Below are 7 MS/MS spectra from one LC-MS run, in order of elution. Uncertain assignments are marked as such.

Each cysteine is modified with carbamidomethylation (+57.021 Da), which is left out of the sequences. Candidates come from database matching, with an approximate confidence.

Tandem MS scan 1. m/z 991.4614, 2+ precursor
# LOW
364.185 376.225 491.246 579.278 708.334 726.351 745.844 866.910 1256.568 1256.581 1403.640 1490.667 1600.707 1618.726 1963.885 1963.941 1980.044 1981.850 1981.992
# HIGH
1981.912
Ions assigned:
364.185 → b3
376.225 → y4
491.246 → y5
579.278 → b5
708.334 → b6-H2O
726.351 → b6
745.844 → y14 2+
1256.568 → y12
1403.640 → y13
1490.667 → y14
1600.707 → y15-H2O
1618.726 → y15
1981.912 → parent
Peptide: SYIQSFPNQGHTMN[+0.9840]ASAK
Assignment confidence: leaning, 80%
Other possibilities: SYIQSFPNQ[+0.9840]GHTMNASAK, doubtful, 5%
The fragments leave the site open.
Protein match: Alpha/beta hydrolase (D1632_03905, A0A3M7LG72) | Residues: 285-302 | Measured neutral mass: 1980.908 Da

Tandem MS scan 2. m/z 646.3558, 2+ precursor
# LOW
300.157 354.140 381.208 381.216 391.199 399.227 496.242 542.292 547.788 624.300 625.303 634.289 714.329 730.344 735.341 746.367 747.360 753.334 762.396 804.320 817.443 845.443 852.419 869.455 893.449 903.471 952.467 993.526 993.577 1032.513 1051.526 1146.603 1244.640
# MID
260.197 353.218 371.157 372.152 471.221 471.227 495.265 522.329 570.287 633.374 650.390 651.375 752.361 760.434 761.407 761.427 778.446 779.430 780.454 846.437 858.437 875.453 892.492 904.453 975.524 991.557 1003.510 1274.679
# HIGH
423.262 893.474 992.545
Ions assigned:
260.197 → y2
300.157 → b3
372.152 → int N[+0.9840]QQ
381.216 → b4-H2O
391.199 → int QVY
399.227 → b4
423.262 → y3
471.221 → int VN[+0.9840]QQ
496.242 → b5-H2O
522.329 → y4
624.300 → b6-H2O
650.390 → y5
752.361 → b7-H2O
753.334 → b7-NH3
761.427 → y6-NH3
778.446 → y6
852.419 → b8-NH3
893.474 → y7
975.524 → y8-NH3
992.545 → y8
1032.513 → b9
Peptide: EGIVN[+0.9840]QQVYLK
Assignment confidence: tentative, 55%
Other possibilities: EGIVNQQ[+0.9840]VYLK, doubtful, 20%; EGIVNQ[+0.9840]QVYLK, doubtful, 20%
The fragments leave the site open.
Protein match: T9SS C-terminal target domain-containing protein (D1632_00030, A0A3M7LGI3) | Residues: 350-360 | Measured neutral mass: 1290.697 Da

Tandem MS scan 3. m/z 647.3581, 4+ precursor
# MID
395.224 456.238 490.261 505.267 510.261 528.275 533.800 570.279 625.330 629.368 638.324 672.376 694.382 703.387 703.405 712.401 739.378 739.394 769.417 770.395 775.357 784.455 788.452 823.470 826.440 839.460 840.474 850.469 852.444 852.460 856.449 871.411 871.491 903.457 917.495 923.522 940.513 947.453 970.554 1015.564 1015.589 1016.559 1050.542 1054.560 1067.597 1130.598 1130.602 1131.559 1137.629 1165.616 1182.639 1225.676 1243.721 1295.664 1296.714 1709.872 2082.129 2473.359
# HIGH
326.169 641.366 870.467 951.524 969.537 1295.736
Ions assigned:
505.267 → b4
672.376 → b12 2+
788.452 → y7
826.440 → b15-H2O 2+
917.495 → y8
1016.559 → y9
1130.602 → y10
1225.676 → y11-H2O
2082.129 → y19
2473.359 → y22
Peptide: LDIYPTKVEGQVINVEGN[+0.9840]DKILK
Assignment confidence: leaning, 70%
Other possibilities: none found
Measured neutral mass: 2585.403 Da

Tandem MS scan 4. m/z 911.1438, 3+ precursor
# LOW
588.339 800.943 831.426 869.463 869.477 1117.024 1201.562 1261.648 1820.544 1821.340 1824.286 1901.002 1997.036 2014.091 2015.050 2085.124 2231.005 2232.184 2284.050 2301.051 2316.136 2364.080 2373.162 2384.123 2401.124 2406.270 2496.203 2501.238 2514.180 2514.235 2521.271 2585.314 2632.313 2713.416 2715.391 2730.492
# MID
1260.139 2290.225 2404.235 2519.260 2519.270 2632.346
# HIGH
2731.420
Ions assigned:
588.339 → y5
800.943 → y14 2+
831.426 → b8
869.463 → y15 2+
1260.139 → y22 2+
1901.002 → y16
1997.036 → b18
2014.091 → y17
2085.124 → y18
2232.184 → y19
2404.235 → y21
2501.238 → y22-H2O
2519.260 → y22
2585.314 → b23
2632.346 → y23
2731.420 → parent
Peptide: VIDN[+0.9840]GFAIYHGPINQ[+0.9840]NLKFENVVK
Assignment confidence: tentative, 45%
Other possibilities: VIDN[+0.9840]GFAIYHGPINQN[+0.9840]LKFENVVK, doubtful, 25%; VIDN[+0.9840]GFAIYHGPIN[+0.9840]QNLKFENVVK, doubtful, 25%
The fragments leave the site open.
Protein match: 1-phosphatidylinositol phosphodiesterase (D1632_04085, A0A3M7LGE2) | Residues: 110-133 | Measured neutral mass: 2730.410 Da

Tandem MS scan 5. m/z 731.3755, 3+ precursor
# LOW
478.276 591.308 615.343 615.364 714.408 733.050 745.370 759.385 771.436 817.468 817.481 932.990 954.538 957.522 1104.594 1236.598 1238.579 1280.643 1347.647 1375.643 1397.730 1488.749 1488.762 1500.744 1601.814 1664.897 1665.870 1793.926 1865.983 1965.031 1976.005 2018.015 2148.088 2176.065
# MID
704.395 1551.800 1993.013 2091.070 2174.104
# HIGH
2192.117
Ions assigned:
615.343 → y5
714.408 → y6
771.436 → y7
957.522 → y8
1104.594 → y9
2018.015 → b18
2192.117 → parent
Peptide: NNGAQVNKYVFWGVPITQ[+0.9840]R
Assignment confidence: leaning, 75%
Other possibilities: none found
Measured neutral mass: 2191.105 Da

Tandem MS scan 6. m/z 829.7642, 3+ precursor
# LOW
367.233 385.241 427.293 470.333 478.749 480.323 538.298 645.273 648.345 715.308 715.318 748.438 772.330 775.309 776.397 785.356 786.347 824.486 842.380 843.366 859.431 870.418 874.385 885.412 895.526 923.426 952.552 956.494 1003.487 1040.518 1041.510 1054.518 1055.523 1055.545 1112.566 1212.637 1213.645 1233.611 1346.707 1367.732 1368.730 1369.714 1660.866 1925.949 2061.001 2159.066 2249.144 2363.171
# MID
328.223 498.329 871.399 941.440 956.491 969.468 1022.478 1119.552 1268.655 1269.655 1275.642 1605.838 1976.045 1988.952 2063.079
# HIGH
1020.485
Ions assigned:
328.223 → b3
427.293 → b4
470.333 → a5
480.323 → b5-H2O
498.329 → b5
648.345 → y5
775.309 → int PM[+15.9949]QCLQ[+0.9840]
776.397 → y6
824.486 → b8
859.431 → y7-CH4SO
895.526 → b9
923.426 → y7
952.552 → b10
956.491 → y8-CH4SO
1020.485 → y8
1112.566 → b11
1119.552 → y9
1268.655 → b13
1269.655 → b13 iso1
1275.642 → y11
1367.732 → b14
1368.730 → b14 iso1
1988.952 → y18
2159.066 → y20
Peptide: TLIVAPQTAGCVGVVPM[+15.9949]QCLQ[+0.9840]VK selected as M+1
Assignment confidence: fairly confident, 90%
Other possibilities: none found
Intensity explained: 63% | Protein match: DUF4377 domain-containing protein (D1632_09285, A0A3M7LDV6) | Residues: 41-63 | Measured neutral mass: 2486.271 Da (M+1 peak)

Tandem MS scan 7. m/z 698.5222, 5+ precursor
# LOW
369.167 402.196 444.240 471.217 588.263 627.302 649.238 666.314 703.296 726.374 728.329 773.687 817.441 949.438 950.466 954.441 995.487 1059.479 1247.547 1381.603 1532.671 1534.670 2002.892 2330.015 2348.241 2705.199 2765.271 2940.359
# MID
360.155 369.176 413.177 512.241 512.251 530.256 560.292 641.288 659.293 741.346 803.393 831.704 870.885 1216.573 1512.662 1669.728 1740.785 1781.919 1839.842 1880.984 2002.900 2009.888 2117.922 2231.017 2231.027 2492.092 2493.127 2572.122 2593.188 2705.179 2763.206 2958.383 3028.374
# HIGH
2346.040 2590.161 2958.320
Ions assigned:
360.155 → int DPF
369.176 → int PVGD
402.196 → b5
512.251 → b7-H2O
530.256 → b7
560.292 → y4
588.263 → int PFDID
627.302 → b8
726.374 → b9
803.393 → y7
831.704 → y21 3+
870.885 → y15 2+
950.466 → y8
954.441 → y25 3+
995.487 → b12
1059.479 → y18 2+
1381.603 → y24 2+
1532.671 → y13
1534.670 → y28-H2O 2+
1669.728 → y14
1740.785 → y15
1839.842 → y16
2002.900 → y17
2117.922 → y18
2231.017 → y19
2346.040 → y20
2493.127 → y21
2572.122 → y22-H2O
2590.161 → y22
2705.179 → y23
2940.359 → y26-H2O
2958.320 → y26
Peptide: GVTGSGAPVGDPFDIDYVAHEMGHQFGAN[+0.9840]HTFR selected as M+1
Assignment confidence: fairly confident, 85%
Other possibilities: none found
Intensity explained: 71% | Protein match: T9SS C-terminal target domain-containing protein (D1632_16740, A0A3M7L8S5) | Residues: 317-349 | Measured neutral mass: 3487.575 Da (M+1 peak)

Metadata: organism=Chryseobacterium nematophagum. Sample details: material: culture supernatant (secreted proteins); genotype: wild type; time: overnight culture; extract: TCA precipitation. The enzyme used for digestion was trypsin. Acquisition was done on timsTOF HT.